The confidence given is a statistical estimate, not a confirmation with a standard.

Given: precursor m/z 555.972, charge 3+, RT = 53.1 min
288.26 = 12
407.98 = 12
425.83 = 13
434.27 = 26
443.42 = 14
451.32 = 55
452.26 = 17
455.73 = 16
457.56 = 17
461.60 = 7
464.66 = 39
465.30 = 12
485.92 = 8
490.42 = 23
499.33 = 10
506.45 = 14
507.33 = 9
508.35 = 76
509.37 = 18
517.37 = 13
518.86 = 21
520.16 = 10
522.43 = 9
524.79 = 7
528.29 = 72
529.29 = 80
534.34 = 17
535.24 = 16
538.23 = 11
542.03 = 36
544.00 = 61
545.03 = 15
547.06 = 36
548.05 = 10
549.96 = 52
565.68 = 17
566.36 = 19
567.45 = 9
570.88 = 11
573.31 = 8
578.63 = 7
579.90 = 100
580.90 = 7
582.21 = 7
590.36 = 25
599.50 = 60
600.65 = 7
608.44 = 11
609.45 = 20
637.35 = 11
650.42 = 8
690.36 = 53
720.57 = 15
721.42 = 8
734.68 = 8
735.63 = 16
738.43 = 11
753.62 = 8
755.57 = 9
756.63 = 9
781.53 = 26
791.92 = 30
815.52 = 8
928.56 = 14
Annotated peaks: 451.32 (y1 +K[+304.2071]) | 508.35 (y2 +G) | 609.45 (y3 +T) | 738.43 (y4 +E) | 443.42 (y5²⁺ +M[+15.9949]) | 781.53 (b4) | 928.56 (b5 +M[+15.9949]) | 464.66 (b5²⁺) | 529.29 (b6²⁺ +E) | 579.90 (b7²⁺ +T) | 608.44 (b8²⁺ +G) | 599.50 (b8-H2O²⁺) | 434.27 (y1-NH3 or y5-H2O²⁺) | 549.96 (precursor-H2O³⁺) | 452.26 (y1 isotope) | 509.37 (y2 isotope)
Proposed peptide: [+304.2071]-LESFM[+15.9949]ETGK[+304.2071]
Chance of being right: 99%
Modifications: a TMTpro tag on the N-terminus, oxidation on M5 and a TMTpro tag on K9
Chemical formula: C61[13C]14H122N12[15N]4O23S
Calculated monoisotopic mass: 1664.8941 Da
Neutral mass: 1664.894 Da

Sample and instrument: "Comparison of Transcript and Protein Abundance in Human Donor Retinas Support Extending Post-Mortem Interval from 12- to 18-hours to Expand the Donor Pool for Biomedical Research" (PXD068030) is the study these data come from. The sample analysed here came from Homo sapiens. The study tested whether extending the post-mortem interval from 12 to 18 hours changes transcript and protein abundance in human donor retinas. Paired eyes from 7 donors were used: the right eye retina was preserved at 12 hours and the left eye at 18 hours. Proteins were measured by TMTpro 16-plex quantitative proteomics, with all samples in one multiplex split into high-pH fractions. The sample: material: retina (macular punch inferior to fovea); mixed in multiplex: post-mortem interval 12 h and 18 h, 7 donors; fraction: high pH fraction 27% acetonitrile. The digesting enzyme was trypsin. Precursors were fragmented using CID; instrument: Orbitrap Eclipse. The fragment scans are low resolution (about ±0.5 m/z).